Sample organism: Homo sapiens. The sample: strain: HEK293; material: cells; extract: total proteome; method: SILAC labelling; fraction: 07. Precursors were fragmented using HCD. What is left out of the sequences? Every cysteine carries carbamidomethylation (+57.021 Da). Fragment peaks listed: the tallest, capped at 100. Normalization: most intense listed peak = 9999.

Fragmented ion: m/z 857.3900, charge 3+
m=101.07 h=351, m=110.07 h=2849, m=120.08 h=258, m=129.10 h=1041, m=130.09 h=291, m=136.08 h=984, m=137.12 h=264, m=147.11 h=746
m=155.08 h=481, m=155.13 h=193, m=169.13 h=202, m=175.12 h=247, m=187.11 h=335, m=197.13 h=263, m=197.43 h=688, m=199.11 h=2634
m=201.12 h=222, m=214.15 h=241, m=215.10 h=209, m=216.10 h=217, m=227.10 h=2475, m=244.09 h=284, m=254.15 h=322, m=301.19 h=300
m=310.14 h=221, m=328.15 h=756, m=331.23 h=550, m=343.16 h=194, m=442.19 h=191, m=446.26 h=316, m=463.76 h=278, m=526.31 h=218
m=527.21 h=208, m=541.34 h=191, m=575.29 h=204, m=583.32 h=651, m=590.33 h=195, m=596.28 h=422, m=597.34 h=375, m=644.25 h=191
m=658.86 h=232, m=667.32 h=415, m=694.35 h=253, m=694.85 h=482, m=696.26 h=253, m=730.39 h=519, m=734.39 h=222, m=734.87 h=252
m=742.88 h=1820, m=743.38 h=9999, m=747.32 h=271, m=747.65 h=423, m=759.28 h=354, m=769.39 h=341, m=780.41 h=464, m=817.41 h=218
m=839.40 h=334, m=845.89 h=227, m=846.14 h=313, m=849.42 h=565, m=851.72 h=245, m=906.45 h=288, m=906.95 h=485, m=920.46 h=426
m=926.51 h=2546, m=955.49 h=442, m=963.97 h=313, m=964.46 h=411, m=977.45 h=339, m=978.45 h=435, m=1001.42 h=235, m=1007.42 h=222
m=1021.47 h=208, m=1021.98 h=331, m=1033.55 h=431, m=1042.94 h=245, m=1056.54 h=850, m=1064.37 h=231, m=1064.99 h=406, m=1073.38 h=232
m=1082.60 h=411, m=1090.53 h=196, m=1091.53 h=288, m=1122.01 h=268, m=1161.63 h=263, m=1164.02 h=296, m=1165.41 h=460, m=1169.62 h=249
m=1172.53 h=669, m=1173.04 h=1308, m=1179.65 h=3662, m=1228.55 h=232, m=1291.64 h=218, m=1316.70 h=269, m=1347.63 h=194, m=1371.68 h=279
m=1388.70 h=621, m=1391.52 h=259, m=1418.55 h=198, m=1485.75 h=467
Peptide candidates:
#1 PETNSDDACTYHPGVPVFHDALK	99%
Modified residues: only the fixed ones
Matched intensity: 54%
From protein: Cysteine and histidine-rich domain-containing protein 1 (CHORDC1, Q9UHD1)
Organism: Homo sapiens
Neutral mass: 2569.148 Da
Residues the ladder does not order: P1-E2, A8-Y11, G14-V15, P16-V17, A21-L22
Fragment matches:
m/z 1179.65: y11
m/z 110.07: H immonium
m/z 199.11: a2
m/z 926.51: y8
m/z 227.10: b2
m/z 1173.04: y21 2+ M+1
m/z 129.10: y1-H2O
m/z 136.08: Y immonium
m/z 328.15: b3
m/z 147.11: y1
m/z 1172.53: y21 2+
m/z 583.32: y5
m/z 331.23: y3
m/z 730.39: y6
m/z 906.95: y16 2+ M+1
m/z 155.08: int. PG
m/z 596.28: int. PVFHD
m/z 667.32: int. PVFHDA
m/z 964.46: y17 2+ M+1
m/z 1082.60: y10
m/z 1064.99: y19 2+
m/z 597.34: int. PGVPVF
m/z 759.28: b7
m/z 1021.98: y18 2+ M+1
m/z 254.15: int. PGV
m/z 446.26: y4
m/z 963.97: y17 2+
m/z 1164.02: y21-NH3 2+
m/z 130.09: y1-NH3
m/z 906.45: y16 2+
m/z 463.76: y8 2+
m/z 1316.70: y12
m/z 1122.01: y20 2+
m/z 197.13: int. VP
m/z 1161.63: y11-H2O
m/z 1391.52: b12
m/z 120.08: F immonium
m/z 696.26: b12 2+
m/z 851.72: p-NH3 3+
m/z 1228.55: y22-NH3 2+
m/z 658.86: y12 2+
m/z 1073.38: b10-H2O
m/z 310.14: b3-H2O
m/z 216.10: int. TN
m/z 1021.47: y18 2+
m/z 169.13: int. VP-CO
m/z 590.33: y11 2+
m/z 442.19: b4
m/z 644.25: b6
Probably co-isolated: KVPPSLLCEINTNAR/2 at m/z 856.46, with y1 175.12, y5 575.29, y7 817.41, y8 977.45, y9 1090.53